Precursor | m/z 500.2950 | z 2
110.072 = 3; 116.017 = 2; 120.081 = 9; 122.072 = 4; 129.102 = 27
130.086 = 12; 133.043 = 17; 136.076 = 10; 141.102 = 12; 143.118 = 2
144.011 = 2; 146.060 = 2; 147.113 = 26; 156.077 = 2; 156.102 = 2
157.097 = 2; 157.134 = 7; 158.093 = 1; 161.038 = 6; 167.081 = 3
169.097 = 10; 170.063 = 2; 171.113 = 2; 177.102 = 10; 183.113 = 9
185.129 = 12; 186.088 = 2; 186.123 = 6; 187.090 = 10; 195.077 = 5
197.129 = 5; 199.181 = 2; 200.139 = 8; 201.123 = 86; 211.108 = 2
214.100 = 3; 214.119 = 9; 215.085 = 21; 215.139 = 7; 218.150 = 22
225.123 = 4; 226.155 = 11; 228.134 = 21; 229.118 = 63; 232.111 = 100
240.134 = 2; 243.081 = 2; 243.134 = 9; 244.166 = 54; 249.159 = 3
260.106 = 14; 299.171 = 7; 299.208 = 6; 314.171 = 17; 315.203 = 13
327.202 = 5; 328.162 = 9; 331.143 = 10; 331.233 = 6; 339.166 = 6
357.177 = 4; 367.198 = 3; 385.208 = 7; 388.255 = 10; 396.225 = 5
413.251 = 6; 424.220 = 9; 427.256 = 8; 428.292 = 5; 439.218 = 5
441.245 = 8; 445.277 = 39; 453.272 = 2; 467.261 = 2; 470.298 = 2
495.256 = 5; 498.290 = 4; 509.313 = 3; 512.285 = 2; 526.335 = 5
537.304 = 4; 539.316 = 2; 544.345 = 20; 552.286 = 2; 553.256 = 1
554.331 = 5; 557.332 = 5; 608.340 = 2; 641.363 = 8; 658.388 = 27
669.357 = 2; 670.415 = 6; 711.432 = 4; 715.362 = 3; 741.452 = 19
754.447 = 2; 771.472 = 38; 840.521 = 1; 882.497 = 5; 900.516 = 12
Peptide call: VELNVGGIAK (prob. 99%)
Residues the ladder does not order: none
Interpreted peaks: {"y1 +K": 147.113, "y2 +A": 218.150, "y3 +I": 331.233, "y4 +G": 388.255, "y5 +G": 445.277, "y6 +V": 544.345, "y7 +N": 658.388, "y8 +L": 771.472, "y9 +E": 900.516, "b2 +VE": 229.118, "b7": 669.357, "y1-H2O": 129.102, "y1-NH3": 130.086, "y2-H2O": 200.139, "y7-NH3": 641.363, "y8-NH3": 754.447, "y9-H2O": 882.497, "b2-H2O": 211.108, "b4-NH3": 439.218, "b5-H2O": 537.304, "a2": 201.123, "int(VGG)": 214.119, "int(GGI)": 228.134, "int(GGIA)": 299.171, "int(LNV)": 327.202, "int(NVGG)": 328.162, "int(ELN-H2O)": 339.166, "int(ELN)": 357.177}

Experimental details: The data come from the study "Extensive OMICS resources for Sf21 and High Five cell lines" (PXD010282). The study covers Spodoptera frugiperda and Trichoplusia ni. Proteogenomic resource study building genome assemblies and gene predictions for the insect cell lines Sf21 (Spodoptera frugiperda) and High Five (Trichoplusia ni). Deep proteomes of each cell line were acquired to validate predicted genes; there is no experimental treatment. Recorded for this sample: strain: Sf21; material: cells; extract: tryptic peptides, high pH reversed-phase prefractionated; method: MaxQuant Andromeda peak list, HCD FTMS. Cleavage enzyme: trypsin. The peak lists were processed by MaxQuant, which moves fragments of known charge to their 1+ m/z.